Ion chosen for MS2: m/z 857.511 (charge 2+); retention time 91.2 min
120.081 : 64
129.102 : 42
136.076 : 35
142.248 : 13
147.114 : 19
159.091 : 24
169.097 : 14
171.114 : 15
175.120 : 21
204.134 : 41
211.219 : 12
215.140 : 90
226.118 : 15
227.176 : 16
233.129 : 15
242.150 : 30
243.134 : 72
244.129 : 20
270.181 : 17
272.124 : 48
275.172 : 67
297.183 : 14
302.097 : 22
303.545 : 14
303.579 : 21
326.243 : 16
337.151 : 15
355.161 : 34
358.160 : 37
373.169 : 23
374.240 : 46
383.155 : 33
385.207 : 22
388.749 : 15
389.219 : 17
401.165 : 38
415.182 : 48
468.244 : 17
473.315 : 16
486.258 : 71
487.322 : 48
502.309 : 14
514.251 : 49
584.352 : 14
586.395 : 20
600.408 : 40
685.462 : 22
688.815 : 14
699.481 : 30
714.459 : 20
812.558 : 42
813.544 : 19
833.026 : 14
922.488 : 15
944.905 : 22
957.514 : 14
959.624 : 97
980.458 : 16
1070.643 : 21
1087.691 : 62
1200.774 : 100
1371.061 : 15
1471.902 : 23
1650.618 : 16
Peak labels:
y(1) +K	147.114
y(2) +G	204.134
y(3) +A	275.172
y(4) +V	374.240
y(5) +L	487.322
y(6) +L	600.408
y(7) +V	699.481
y(8) +L	812.558
y(9) +F	959.624
y(10) +Q	1087.691
y(11) +L	1200.774
y(14) +DGV	1471.902
b(2) +IE	243.134
b(3) +D	358.160
b(4) +G	415.182
b(5) +V	514.251
y(1)-H2O	129.102
a(2)	215.140
a(5)	486.258
internal VA	171.114
internal LL	227.176
internal LQ	242.150
internal GVL	270.181
internal DGV	272.124
internal EDG	302.097
internal LVL	326.243
internal DGVL	385.207
internal LQF	389.219
internal EDGV	401.165
internal FLVL	473.315
imm(F)	120.081
Assignment: IEDGVLQFLVLLVAGK
Posterior probability: 99%
PTMs: none; Elemental formula: C81H136N18O22; Matched intensity: 69%; Bond coverage: 14 of 15; Species: Bos taurus; Neutral mass: 1713.007 Da; Order not fixed by the main ion series: I1-E2

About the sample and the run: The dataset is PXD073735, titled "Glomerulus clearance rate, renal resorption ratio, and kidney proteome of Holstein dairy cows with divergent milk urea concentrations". This sample is of Bos taurus origin. The sample: strain: German Holstein; material: kidney cortex and medulla; medium: total mixed ration, 15% crude protein. Enzyme: trypsin. The instrument used was Q Exactive HF.